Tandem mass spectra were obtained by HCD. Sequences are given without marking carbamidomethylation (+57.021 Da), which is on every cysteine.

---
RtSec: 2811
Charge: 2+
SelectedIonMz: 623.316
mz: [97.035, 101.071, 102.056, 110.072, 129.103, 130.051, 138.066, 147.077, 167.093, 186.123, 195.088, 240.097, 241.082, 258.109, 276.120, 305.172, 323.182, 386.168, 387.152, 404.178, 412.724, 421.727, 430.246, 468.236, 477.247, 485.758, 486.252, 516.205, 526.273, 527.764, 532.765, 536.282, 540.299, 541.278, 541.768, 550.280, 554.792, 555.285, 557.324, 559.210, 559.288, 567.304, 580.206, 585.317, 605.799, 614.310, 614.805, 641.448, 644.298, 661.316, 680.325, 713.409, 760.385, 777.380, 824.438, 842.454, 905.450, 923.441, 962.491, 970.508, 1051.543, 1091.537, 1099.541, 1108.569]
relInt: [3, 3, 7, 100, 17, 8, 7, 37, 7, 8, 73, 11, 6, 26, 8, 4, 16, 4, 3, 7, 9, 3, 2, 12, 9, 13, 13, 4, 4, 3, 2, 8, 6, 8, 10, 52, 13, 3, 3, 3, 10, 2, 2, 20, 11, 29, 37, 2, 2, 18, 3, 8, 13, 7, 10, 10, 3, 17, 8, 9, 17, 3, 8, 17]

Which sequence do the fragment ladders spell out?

A precursor at m/z 623.316 with charge 2+ means a neutral mass of 1244.617 Da.

y ladder from the C-terminus, baseline water + proton = 19.018:
y1 147.077: +128.059 = Q
y2 276.120: +129.043 = E
y3 404.178: +128.058 = Q
y5 661.316: +257.138 = maybe E + K, or R + T; order not shown
y6 760.385: +99.069 = V
y7 923.441: +163.056 = Y
y8 1051.543: +128.102 = K
y9 1108.569: +57.026 = G
End of the y ladder to MH+: 137.06 = H

b series read N-terminus first; origin at a proton (1.007):
b2 195.088: +194.081 = maybe G + H; order not shown
b3 323.182: +128.094 = K
b4 486.252: +163.070 = Y
b5 585.317: +99.065 = V
b6 713.409: +128.092 = K
b7 842.454: +129.045 = E
b8 970.508: +128.054 = Q
Delta mass, final b ion to full peptide (MH+ minus water): 257.11 = maybe A + W, or E + Q; order not shown

The matching peptide is HGKYVKEQEQ; 1244.615 Da is its calculated mass.

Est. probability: 99%
Peak annotations: imm(Q) at 101.071; imm(E) at 102.056; imm(H) at 110.072; y1-NH3 at 130.051; y1 at 147.077; a2 at 167.093; internal GK at 186.123; b2 at 195.088; y2-H2O at 258.109; y2 at 276.120; b3-H2O at 305.172; b3 at 323.182; y3-H2O at 386.168; y3-NH3 at 387.152; y3 at 404.178; b7-H2O^2 at 412.724; b7^2 at 421.727; b4-H2O at 468.236; b8-NH3^2 at 477.247; b8^2 at 485.758; b4 at 486.252; y8^2 at 526.273; b9-H2O^2 at 541.278; b9-NH3^2 at 541.768; b9^2 at 550.280; y9^2 at 554.792; b5-H2O at 567.304; b5 at 585.317; p-H2O^2 at 614.310; p-NH3^2 at 614.805; y5 at 661.316; b6 at 713.409; y6 at 760.385; b7-H2O at 824.438; b7 at 842.454; y7 at 923.441; b8 at 970.508; y8 at 1051.543; y9-NH3 at 1091.537; y9 at 1108.569